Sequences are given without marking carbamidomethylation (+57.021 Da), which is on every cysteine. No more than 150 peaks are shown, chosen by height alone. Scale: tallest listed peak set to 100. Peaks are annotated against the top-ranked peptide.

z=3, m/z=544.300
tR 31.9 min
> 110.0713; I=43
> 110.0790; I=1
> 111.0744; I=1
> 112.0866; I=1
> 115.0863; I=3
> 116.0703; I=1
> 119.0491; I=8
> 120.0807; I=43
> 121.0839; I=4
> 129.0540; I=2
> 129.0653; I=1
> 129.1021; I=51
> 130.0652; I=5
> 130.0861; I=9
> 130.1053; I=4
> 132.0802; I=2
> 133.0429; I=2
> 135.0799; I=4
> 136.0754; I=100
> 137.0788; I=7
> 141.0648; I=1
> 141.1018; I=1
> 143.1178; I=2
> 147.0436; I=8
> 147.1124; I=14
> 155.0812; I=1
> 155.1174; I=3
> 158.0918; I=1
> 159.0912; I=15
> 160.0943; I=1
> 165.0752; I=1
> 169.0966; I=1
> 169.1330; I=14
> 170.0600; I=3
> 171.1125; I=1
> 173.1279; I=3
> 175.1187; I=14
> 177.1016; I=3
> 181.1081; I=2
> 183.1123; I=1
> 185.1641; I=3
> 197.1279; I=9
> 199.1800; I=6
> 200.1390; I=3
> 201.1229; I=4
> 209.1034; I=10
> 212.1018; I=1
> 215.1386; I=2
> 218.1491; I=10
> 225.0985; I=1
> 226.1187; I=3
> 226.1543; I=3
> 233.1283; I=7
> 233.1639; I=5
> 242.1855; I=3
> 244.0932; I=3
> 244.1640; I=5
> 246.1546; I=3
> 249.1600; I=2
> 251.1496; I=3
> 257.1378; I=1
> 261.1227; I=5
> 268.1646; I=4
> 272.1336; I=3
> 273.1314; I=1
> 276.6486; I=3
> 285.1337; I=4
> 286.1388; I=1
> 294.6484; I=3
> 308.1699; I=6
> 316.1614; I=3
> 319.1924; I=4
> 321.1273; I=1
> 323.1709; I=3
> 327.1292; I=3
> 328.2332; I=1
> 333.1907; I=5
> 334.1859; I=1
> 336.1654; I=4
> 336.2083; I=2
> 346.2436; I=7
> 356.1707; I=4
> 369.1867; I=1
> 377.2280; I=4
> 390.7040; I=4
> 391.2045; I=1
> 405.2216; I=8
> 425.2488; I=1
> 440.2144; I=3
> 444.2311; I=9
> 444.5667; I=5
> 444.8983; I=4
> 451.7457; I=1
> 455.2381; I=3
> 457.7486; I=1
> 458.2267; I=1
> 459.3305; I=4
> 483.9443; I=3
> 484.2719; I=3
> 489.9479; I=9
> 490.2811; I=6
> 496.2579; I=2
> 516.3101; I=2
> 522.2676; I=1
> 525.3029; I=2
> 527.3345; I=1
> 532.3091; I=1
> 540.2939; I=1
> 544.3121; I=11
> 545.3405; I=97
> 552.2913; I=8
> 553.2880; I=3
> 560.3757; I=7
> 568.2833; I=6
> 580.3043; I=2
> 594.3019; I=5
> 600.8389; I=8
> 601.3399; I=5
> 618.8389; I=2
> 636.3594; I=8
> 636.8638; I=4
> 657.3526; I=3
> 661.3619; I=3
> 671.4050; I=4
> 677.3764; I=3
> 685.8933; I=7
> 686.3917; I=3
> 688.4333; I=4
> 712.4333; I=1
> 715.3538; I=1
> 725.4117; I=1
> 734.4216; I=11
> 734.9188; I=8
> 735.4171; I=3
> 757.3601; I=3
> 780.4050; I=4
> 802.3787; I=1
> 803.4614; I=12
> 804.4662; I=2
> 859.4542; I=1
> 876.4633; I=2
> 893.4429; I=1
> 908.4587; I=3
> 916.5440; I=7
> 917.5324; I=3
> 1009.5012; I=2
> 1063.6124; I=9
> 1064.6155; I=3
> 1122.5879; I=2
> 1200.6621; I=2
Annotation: y1 (147.1124), y2 (218.1491), y3 (346.2436), y4 (459.3305), y5 (560.3757), y6 (688.4333), y7 (803.4614), y8 (916.5440), y9 (1063.6124), y9 2+ (532.3091), y10 (1200.6621), y10 2+ (600.8389), y11 2+ (636.3594), y12 2+ (685.8933), y13 2+ (734.4216), y13 3+ (489.9479), b2 (261.1227), b5 (568.2833), b6 (715.3538), y1-H2O (129.1021), y1-NH3 (130.0861), y2-H2O (200.1390), y2-NH3 (201.1229), y3-H2O (328.2332), y6-NH3 (671.4050), y6-NH3 2+ (336.2083), y12-NH3 2+ (677.3764), y13-H2O 2+ (725.4117), a2 (233.1283), a5 (540.2939), internal VA-CO (143.1178), internal PV-CO (169.1330), internal VA (171.1125), internal AH-CO (181.1081), internal PV (197.1279), internal AH (209.1034), internal TL (215.1386), internal LK (242.1855), internal DQ (244.0932), internal HF-CO (257.1378), internal PVA (268.1646), internal HF (285.1337), internal VAH (308.1699), internal AHF (356.1707), internal PVAH (405.2216), internal VAHF (455.2381), internal IDQT (458.2267), internal PVAHF (552.2913), imm. H (110.0713), imm. F (120.0807), imm. Y (136.0754), imm. H isotope (111.0744), imm. F isotope (121.0839), y1-H2O isotope (130.1053), imm. Y isotope (137.0788), internal HF isotope (286.1388), y13 3+ isotope (490.2811), y10 2+ isotope (601.3399), y11 2+ isotope (636.8638), y12 2+ isotope (686.3917), y13 2+ isotope (734.9188), y13 2+ 2nd isotope (735.4171), y7 isotope (804.4662), y9 isotope (1064.6155)
ID: YPVAHFIDQTLKAK
ID confidence: 90%
Competing matches: none found
PTMs: none | Calculated monoisotopic mass: 1629.8879 Da | Bonds covered: 13 of 13 | Protein: Plasma protease C1 inhibitor (SERPING1, P05155) | Species: Homo sapiens | Measured neutral mass: 1629.878 Da | Residues whose order the peaks leave open: none

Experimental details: The analysed material came from Homo sapiens. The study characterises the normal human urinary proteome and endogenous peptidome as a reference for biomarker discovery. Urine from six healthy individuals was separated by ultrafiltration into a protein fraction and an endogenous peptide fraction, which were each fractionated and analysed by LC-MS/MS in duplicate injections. For these spectra the fragmentation method was HCD.